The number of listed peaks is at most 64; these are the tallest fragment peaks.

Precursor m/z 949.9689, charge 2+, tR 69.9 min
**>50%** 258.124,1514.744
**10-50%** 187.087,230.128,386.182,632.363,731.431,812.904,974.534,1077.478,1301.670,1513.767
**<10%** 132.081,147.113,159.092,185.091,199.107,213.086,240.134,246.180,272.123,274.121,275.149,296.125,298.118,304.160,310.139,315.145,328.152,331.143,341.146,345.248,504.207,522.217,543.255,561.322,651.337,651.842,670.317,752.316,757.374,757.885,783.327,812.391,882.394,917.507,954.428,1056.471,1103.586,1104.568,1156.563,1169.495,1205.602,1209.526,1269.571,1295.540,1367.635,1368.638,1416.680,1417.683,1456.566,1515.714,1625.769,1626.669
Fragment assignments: y1 = 147.113; Imm-W = 159.092; PD-CO internal = 185.091; PT internal = 199.107; PD internal = 213.086; a2 = 230.128; y2 = 246.180; b2 = 258.124; PDP internal = 310.139; WQ internal = 315.145; PTE internal = 328.152; QPD internal = 341.146; y3 = 345.248; b3 = 386.182; y5 = 561.322; y6 = 632.363; y12++ = 651.337; PTEGWV internal = 670.317; y7 = 731.431; y14++ = 757.374; y15-H2O++ = 812.391; y15-NH3++ = 812.904; y8 = 917.507; y9 = 974.534; y10 = 1103.586; y12 = 1301.670; y13 = 1416.680; y13 isotope = 1417.683; y14 = 1513.767
Ranked matches:
- AWQPDPTEGWVASEVVK | confident
Mods: none | Molecular formula: C87H127N21O27 | Mass error: +1.2 ppm | Source protein: Uncharacterized protein (SMACR_04508, A0A8S8ZUT6) | Residues: 11-27 | Taxon: Sordaria macrospora

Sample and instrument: The biological source of the sample is Sordaria macrospora. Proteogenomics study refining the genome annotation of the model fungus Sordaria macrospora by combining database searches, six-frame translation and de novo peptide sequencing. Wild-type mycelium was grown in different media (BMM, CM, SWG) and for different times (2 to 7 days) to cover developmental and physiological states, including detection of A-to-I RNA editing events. The peptides result from digestion with trypsin.